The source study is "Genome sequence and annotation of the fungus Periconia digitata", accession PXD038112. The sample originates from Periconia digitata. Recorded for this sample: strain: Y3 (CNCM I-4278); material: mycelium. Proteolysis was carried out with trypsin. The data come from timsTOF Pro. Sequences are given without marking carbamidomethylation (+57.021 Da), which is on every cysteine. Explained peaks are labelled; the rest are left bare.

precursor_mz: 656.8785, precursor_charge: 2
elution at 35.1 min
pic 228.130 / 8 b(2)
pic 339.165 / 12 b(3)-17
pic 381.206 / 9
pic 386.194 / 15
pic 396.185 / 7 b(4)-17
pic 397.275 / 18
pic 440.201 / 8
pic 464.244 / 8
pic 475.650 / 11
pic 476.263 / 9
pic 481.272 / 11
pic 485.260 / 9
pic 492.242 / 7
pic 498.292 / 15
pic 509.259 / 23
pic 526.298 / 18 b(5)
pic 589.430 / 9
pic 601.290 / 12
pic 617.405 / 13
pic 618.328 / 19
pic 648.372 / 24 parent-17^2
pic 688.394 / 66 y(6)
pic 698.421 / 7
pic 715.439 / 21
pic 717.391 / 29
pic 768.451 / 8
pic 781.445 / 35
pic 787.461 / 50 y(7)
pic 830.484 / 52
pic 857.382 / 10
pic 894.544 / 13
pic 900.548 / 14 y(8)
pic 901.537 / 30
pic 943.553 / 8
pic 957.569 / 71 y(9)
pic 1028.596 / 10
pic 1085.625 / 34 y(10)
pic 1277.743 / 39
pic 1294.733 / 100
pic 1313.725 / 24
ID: QVQGIVADLLTR 90%
Formula: C57H101N17O18; Theoretical neutral mass: 1311.7510 Da; Backbone bonds with an ion: 5 of 11; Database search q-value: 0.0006; Protein match: Uncharacterized protein (PDIGIT_LOCUS6229, A0A9W4UDU3); Species: Periconia digitata; Precursor neutral mass: 1311.742 Da; Residues the ladder does not order: Q1-V2, A7-R12